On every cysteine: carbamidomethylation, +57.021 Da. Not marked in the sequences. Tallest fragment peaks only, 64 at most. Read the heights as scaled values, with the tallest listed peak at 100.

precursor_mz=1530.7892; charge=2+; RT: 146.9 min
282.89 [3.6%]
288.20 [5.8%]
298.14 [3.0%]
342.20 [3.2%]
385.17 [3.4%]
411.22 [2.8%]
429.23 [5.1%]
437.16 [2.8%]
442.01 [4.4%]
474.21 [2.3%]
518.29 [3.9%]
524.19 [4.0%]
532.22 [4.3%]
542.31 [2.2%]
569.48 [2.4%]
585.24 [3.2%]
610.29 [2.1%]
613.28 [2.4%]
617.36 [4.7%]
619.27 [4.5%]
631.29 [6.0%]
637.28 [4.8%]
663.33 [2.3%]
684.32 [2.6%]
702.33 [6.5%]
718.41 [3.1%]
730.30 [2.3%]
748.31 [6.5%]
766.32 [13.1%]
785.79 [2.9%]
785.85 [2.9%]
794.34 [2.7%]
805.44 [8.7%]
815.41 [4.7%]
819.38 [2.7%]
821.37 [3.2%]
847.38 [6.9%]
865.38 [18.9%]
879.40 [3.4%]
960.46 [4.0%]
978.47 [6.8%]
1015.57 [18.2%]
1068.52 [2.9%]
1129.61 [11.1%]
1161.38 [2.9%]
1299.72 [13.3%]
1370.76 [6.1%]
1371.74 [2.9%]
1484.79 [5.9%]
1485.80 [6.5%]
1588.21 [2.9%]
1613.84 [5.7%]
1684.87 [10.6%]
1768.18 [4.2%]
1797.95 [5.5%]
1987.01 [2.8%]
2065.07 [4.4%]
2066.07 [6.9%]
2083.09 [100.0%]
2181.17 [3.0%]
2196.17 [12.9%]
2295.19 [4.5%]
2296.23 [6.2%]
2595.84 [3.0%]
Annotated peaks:
  288.20 y2
  518.29 y4
  617.36 y5
  718.41 y6
  805.44 y7
  1015.57 y9
  1129.61 y10
  1299.72 y12
  1370.76 y13
  1484.79 y14
  1613.84 y15
  1684.87 y16
  1797.95 y17
  2083.09 y20
  2196.17 y21
  437.16 b4
  524.19 b5
  637.28 b6
  766.32 b7
  865.38 b8
  978.47 b9
  2065.07 y20-H2O
  2066.07 y20-NH3
  619.27 b6-H2O
  748.31 b7-H2O
  847.38 b8-H2O
  960.46 b9-H2O
  342.20 LEV internal
  429.23 SLEV internal
  1485.80 y14 isotope
Rank 1: AYSDSLEVIPSTLAENAGLNPISTVTELR
Confidence: 0.99
Competing matches: none in contention
Modified residues: none
Molecular formula: C133H218N34O48
Precursor error: -0.8 ppm
Bond coverage: 19 of 28
Order taken from the database: A1-D4, P10-T12, G18-L19, P21-I22, T26-E27, L28-R29

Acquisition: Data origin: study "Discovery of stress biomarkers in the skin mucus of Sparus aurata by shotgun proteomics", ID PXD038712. Origin (species): Sparus aurata. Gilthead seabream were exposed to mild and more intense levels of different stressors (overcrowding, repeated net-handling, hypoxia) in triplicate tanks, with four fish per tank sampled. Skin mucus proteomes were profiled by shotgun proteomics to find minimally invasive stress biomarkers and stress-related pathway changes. Sample conditions: material: skin mucus; treatment: repeated net-handling. The proteins underwent trypsin digestion. Tandem mass spectra were obtained on Q Exactive.